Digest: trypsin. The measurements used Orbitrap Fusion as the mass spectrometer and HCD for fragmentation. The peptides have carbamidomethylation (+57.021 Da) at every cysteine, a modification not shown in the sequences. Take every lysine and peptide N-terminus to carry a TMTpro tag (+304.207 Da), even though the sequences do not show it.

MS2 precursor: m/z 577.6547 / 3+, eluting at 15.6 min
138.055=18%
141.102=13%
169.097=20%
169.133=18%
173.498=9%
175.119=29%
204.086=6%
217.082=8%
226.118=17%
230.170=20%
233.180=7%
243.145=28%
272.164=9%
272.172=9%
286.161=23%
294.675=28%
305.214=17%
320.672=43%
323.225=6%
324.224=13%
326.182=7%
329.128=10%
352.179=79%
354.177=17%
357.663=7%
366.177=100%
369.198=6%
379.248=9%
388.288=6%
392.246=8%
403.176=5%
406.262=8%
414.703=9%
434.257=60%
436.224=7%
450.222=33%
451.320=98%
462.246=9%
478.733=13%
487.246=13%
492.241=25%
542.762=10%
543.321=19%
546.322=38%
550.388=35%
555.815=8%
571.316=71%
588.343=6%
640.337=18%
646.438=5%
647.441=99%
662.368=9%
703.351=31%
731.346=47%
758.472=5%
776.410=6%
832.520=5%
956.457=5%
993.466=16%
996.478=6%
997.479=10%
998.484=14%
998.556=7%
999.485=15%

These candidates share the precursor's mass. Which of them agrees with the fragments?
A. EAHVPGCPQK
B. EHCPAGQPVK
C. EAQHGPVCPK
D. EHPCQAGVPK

Option: B; peptide: EHCPAGQPVK. Matched b and y fragment ions: 2 for A, 15 for B, 2 for C and 10 for D.

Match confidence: firm
Ions assigned: 141.102 internal PA-CO | 169.097 internal PA | 226.118 internal QP | 286.161 b2++ | 305.214 intact tag | 324.224 y3++ | 329.128 internal CPA | 354.177 internal PAGQ | 366.177 b3++ | 406.262 a1+ | 414.703 b4++ | 434.257 b1+ | 450.222 b5++ | 451.320 y1+ | 478.733 b6++ | 542.762 b7++ | 543.321 a2+ | 550.388 y2+ | 571.316 b2+ | 647.441 y3+ | 703.351 a3+ | 731.346 b3+ | 758.472 y4-NH3+ | 832.520 y5+ | 956.457 b6+